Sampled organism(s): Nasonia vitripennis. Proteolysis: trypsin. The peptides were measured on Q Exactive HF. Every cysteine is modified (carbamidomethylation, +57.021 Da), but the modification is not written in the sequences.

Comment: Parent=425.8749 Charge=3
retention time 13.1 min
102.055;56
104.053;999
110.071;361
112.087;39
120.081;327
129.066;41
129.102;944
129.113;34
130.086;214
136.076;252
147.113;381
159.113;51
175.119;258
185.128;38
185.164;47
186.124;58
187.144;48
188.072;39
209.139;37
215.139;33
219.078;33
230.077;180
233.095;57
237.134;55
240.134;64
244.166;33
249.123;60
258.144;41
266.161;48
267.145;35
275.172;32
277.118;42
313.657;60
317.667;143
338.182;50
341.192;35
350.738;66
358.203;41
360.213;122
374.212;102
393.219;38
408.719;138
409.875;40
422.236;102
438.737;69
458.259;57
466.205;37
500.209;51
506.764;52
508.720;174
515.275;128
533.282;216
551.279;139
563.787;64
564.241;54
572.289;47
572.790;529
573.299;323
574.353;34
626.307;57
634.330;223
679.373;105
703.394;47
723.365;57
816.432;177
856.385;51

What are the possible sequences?
MDNVHKEFQK
Assignment confidence: 99%

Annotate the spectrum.
102.055 E immonium | 104.053 M immonium | 110.071 H immonium | 120.081 F immonium | 129.102 y1-H2O | 130.086 y1-NH3 | 147.113 y1 | 209.139 int(VH-CO) | 219.078 a2 | 230.077 int(DN) | 237.134 int(VH) | 249.123 int(EF-CO) | 258.144 y2-NH3 | 266.161 int(HK) | 275.172 y2 | 277.118 int(EF) | 408.719 y6²⁺ | 422.236 y3 | 458.259 y7²⁺ | 466.205 int(DNVH) | 506.764 y8-NH3²⁺ | 515.275 y8²⁺ | 551.279 y4 | 563.787 y9-H2O²⁺ | 572.790 y9²⁺ | 679.373 y5 | 816.432 y6

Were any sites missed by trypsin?
1, namely after K6.

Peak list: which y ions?
y1, y2, y3, y4, y5, y6, y7, y8 and y9.

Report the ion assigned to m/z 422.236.
At m/z 422.236: y3, corresponding to the last 3 residues (FQK), charge 1+.

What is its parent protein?
Agenet-like domain-containing protein (100121281, A0A7M7HC41), residues 143 to 152.